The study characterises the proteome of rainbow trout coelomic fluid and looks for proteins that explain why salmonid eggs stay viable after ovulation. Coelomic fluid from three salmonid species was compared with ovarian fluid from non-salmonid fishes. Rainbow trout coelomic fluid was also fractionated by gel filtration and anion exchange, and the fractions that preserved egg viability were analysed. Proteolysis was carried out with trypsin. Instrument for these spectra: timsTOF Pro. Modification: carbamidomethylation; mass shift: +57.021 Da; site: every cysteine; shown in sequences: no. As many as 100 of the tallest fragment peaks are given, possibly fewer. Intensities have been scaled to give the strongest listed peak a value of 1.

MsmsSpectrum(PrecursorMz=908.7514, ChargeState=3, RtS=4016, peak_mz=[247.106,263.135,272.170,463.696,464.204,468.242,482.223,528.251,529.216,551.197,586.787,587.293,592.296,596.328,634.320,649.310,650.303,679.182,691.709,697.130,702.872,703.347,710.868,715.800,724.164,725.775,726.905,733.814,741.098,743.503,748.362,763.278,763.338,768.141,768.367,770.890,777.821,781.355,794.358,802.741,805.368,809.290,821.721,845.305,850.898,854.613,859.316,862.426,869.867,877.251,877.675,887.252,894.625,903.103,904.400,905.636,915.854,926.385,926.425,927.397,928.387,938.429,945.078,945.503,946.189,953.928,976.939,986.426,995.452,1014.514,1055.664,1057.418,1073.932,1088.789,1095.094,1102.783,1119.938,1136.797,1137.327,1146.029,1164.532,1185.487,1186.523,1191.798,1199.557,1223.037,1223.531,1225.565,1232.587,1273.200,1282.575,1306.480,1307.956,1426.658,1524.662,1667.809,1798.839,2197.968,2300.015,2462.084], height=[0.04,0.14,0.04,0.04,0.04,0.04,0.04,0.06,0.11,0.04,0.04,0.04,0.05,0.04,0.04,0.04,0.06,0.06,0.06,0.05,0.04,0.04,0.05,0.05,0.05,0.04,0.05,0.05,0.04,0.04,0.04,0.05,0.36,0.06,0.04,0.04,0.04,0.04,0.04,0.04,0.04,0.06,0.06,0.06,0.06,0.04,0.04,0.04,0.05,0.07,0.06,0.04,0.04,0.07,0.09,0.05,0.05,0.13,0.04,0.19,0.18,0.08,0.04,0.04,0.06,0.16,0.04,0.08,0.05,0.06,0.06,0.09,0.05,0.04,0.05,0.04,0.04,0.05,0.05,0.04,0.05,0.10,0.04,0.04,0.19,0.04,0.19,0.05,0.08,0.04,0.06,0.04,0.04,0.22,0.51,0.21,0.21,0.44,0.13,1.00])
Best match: YVYTPGHPEGIPDIQMPCYEETK - 90%
Formula: C122H178N28O39S2 | Monoisotopic mass: 2723.2247 Da | Precursor mass error: +2.8 ppm | Matched intensity: 34% | Cleavages seen: 7 of 22 | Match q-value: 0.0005 | Neutral mass: 2723.232 Da | Residues whose order the peaks leave open: Y1-V2, Y3-T4, P5-H7, P8-D13, P17-K23
Peak annotations: b2 263.135 | y7^2+ 463.696 | y8^2+ 529.216 | y7 926.385 | y16^2+ 953.928 | y8 1057.418 | y9 1185.487 | y21-NH3^2+ 1223.037 | b13 1426.658 | b15 1667.809 | b16 1798.839 | y19 2197.968 | y21 2462.084